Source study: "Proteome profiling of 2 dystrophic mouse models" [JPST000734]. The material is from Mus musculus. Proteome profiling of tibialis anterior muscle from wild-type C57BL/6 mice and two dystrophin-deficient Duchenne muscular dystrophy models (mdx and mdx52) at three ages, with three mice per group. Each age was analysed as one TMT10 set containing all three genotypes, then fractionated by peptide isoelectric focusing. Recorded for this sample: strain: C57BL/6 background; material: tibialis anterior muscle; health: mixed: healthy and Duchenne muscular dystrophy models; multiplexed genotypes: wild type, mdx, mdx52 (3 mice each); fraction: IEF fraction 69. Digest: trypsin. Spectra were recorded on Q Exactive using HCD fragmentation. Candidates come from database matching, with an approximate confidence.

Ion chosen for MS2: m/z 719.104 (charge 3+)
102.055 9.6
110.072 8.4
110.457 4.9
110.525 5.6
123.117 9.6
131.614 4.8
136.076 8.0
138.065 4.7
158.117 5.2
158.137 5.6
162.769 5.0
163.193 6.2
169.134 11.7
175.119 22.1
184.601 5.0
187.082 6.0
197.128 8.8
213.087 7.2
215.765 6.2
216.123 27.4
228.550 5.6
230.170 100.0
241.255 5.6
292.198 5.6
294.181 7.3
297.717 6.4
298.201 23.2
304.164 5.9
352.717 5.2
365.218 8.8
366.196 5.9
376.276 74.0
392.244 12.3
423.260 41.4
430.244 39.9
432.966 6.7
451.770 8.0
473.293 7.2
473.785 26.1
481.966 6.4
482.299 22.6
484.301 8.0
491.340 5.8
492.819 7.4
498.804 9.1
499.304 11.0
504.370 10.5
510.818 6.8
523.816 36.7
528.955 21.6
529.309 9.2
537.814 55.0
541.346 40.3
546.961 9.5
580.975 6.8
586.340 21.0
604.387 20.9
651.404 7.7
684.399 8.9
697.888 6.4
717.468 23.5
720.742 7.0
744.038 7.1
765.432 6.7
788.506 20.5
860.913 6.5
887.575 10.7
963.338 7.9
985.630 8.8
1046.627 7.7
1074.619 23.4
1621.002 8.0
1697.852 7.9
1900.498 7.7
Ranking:
* [TMT6plex]-K[TMT6plex]EETQPPVALK[Succinyl]K[TMT6plex] - 0.90
Matched intensity: 49% | Bond coverage: 9 of 11 | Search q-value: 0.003 | Protein: SERPINE1 mRNA-binding protein 1 (Serbp1, Q9CY58) | Observed mass: 2154.290 Da
Matched peaks: 102.06 -> immonium E, 230.17 -> whole tag, 294.18 -> y2-NH3++, 365.22 -> int PPVA, 376.28 -> y1, 423.26 -> b3++, 473.79 -> b4++, 484.30 -> y6-NH3++, 492.82 -> y6++, 537.81 -> b5++, 541.35 -> y7++, 586.34 -> b6++, 604.39 -> y2, 684.40 -> b8++, 717.47 -> y3, 788.51 -> y4, 887.58 -> y5, 1046.63 -> a5, 1074.62 -> b5